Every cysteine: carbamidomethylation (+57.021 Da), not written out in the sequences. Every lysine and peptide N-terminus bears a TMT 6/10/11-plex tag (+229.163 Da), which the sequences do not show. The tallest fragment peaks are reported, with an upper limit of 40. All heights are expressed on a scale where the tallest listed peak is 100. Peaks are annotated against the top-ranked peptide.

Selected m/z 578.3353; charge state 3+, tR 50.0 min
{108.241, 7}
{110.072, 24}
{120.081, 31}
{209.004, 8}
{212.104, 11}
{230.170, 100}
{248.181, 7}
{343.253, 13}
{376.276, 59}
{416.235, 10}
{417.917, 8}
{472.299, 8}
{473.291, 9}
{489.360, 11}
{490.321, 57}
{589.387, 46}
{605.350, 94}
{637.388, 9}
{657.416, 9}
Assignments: 376.276 [y1]; 589.387 [y3]; 343.253 [b1]; 490.321 [b2]; 605.350 [b3]; 473.291 [y2-NH3]; 212.104 [internal PN]; 120.081 [F immonium]; 230.170 [cleaved tag]
Top hit: LFDPNATGVVNK 0.90
Mods: only the fixed ones | Monoisotopic mass: 1731.9925 Da | Error: -4.9 ppm | Explained intensity: 81% | Backbone bonds with an ion: 5 of 11 | Protein: Myosin light chain 2 Mlc2a (myl7, Q801M3) | Location: 109-120 | Order not shown by the fragments: P4-V9, V10-N11

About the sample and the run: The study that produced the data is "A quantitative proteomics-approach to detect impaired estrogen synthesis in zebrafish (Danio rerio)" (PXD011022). Origin (species): Danio rerio. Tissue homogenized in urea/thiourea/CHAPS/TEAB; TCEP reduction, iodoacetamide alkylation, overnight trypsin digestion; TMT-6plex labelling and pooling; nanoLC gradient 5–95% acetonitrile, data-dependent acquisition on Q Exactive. Sample details: material: liver; time: 21 days exposure. Digestion: trypsin. Acquisition instrument: Q Exactive.